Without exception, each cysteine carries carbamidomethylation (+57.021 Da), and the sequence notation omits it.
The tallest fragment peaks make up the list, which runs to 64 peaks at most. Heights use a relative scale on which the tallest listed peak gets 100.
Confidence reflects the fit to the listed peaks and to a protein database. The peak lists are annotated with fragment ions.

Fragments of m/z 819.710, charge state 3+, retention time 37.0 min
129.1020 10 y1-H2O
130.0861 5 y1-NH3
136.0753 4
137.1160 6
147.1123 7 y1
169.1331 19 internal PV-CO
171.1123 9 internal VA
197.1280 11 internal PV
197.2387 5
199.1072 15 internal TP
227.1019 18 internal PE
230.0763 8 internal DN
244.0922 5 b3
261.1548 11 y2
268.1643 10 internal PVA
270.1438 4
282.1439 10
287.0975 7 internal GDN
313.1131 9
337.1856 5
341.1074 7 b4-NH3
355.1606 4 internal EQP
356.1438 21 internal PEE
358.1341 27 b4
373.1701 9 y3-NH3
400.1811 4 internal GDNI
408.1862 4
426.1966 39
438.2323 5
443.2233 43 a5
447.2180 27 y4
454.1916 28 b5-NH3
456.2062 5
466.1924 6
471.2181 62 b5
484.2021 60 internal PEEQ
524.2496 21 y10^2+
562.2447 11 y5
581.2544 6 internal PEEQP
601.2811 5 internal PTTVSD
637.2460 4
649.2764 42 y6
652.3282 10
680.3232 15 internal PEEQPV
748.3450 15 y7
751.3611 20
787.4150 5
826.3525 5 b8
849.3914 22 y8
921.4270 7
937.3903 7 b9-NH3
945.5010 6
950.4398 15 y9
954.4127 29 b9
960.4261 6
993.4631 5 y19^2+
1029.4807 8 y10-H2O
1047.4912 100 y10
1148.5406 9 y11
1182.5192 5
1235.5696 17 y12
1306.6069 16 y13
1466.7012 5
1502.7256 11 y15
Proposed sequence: AGDNIPEEQPVASTPTTVSDGENK at M+1
Confidence: high, 85%
Chemical formula: C101H162N28O43
Share of listed intensity explained: 82%
Organism: Homo sapiens
Measured neutral mass: 2456.108 Da (M+1 peak)
Order taken from the database: A1-D3, P6-E8, P10-V11, G21-E22

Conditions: Sample source (organism): Homo sapiens. Experimental condition: strain: HEK293; material: cells; extract: total proteome; method: SILAC labelling; fraction: 06. For digestion, trypsin was used. Fragment ions were generated by HCD.